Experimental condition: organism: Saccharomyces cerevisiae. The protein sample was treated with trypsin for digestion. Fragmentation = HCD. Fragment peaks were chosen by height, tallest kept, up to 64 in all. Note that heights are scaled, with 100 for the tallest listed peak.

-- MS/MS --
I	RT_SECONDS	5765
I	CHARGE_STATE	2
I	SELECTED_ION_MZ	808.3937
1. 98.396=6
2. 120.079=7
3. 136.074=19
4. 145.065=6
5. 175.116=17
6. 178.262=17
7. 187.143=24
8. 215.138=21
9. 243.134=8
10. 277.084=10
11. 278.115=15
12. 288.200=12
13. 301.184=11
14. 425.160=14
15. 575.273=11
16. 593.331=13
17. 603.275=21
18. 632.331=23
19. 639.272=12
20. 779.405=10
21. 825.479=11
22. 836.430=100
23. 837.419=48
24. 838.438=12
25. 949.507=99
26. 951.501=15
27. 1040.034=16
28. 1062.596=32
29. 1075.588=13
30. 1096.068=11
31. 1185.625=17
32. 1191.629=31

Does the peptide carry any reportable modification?
Yes, the peptide has oxidation on M4.

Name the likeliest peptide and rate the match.
GGYM(+15.99)EIIGFSQEIR (99%)

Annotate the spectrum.
immonium F: 120.08
immonium Y: 136.07
y1: 175.12
internal EI-CO: 215.14
internal EI: 243.13
internal M(+15.99)E: 277.08
b3: 278.12
y2: 288.20
b6-CH4SO: 603.28
y5: 632.33
y6: 779.41
y7: 836.43
y8: 949.51
y9: 1062.60
y10: 1191.63

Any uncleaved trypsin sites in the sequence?
None.

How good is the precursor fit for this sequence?
The calculated value is m/z 808.3929, and the resulting error is +1.0 ppm.

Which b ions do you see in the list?
b3.

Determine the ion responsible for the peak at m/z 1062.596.
For m/z 1062.596, the assignment is y9: the last 9 residues (IIGFSQEIR), charge 1+.